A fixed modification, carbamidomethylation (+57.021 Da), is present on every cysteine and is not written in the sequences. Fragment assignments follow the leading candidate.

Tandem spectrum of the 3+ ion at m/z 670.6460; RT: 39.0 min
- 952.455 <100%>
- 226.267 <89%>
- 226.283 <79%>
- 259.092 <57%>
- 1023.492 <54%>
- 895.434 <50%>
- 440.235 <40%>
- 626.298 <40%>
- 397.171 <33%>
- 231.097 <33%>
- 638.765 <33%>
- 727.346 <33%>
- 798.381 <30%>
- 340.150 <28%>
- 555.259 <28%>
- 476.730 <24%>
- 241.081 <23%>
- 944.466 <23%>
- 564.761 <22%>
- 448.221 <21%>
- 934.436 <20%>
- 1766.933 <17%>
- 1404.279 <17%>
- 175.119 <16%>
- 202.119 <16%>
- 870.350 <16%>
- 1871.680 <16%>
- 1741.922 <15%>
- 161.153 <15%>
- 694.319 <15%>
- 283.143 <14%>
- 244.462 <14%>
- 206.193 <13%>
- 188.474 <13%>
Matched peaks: y1 175.119, a2 231.097, b2-H2O 241.081, b2 259.092, b3-H2O 340.150, b4-H2O 397.171, y4 440.235, y9^2 448.221, y10^2 476.730, y5 555.259, y6 626.298, y7 727.346, y8 798.381, b9-H2O 870.350, y9 895.434, y10 952.455, y11 1023.492
First choice: EEVGAGSEEVAGPATAN[+0.9840]GHAR [0.99]
Formula: C81H128N26O34
Explained intensity: 59%
Backbone bonds with an ion: 10 of 20
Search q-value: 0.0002
Taxon: Chlamydomonas reinhardtii
Residues the ladder does not order: V3-V10, G18-A20

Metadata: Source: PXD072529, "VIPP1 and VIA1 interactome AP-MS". Species in the dataset: Synechocystis sp. PCC 6803 and Chlamydomonas reinhardtii. The sample: extract: co-immunoprecipitation eluate, in-gel trypsin digest. The protein sample was treated with trypsin for digestion. Precursor fragmentation: HCD.